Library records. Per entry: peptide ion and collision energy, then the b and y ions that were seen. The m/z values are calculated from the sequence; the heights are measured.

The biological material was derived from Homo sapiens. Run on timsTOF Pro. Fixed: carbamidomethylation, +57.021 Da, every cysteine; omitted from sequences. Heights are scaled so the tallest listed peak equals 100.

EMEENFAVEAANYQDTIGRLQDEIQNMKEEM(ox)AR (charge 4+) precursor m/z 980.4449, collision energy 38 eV
```text
390.133 = 100% [b3]
633.218 = 28% [b5]
755.337 = 36% [y12++]
780.287 = 26% [b6]
950.392 = 35% [b8]
1024.455 = 58% [y8]
```

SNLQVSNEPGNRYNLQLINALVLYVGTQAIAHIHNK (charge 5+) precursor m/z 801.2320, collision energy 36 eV
```text
315.166 = 56% [b3]
398.215 = 20% [y3]
443.225 = 40% [b4]
511.299 = 41% [y4]
542.293 = 39% [b5]
595.325 = 59% [y11++]
629.325 = 22% [b6]
644.860 = 45% [y12++]
648.358 = 81% [y5]
719.395 = 44% [y6]
726.391 = 28% [y13++]
743.368 = 40% [b7]
782.933 = 42% [y14++]
787.371 = 45% [b14++]
832.468 = 100% [y15++]
832.479 = 26% [y7]
843.913 = 42% [b15++]
872.411 = 45% [b8]
889.010 = 49% [y16++]
903.516 = 10% [y8]
907.943 = 59% [b16++]
924.528 = 30% [y17++]
964.485 = 42% [b17++]
981.550 = 44% [y18++]
1021.027 = 62% [b18++]
1031.574 = 13% [y9]
1113.567 = 39% [b20++]
1170.109 = 32% [b21++]
1189.644 = 23% [y11]
1288.712 = 36% [y12]
```

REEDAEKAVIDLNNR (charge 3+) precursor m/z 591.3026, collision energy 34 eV
```text
258.648 = 6% [y4++]
403.205 = 66% [y3]
465.220 = 87% [b8++]
514.754 = 70% [b9++]
516.289 = 57% [y4]
521.804 = 71% [y9++]
530.221 = 34% [b4]
601.258 = 28% [b5]
621.844 = 43% [y11++]
631.316 = 58% [y5]
730.300 = 90% [b6]
744.400 = 100% [y6]
843.468 = 32% [y7]
858.395 = 19% [b7]
914.505 = 41% [y8]
929.432 = 41% [b8]
```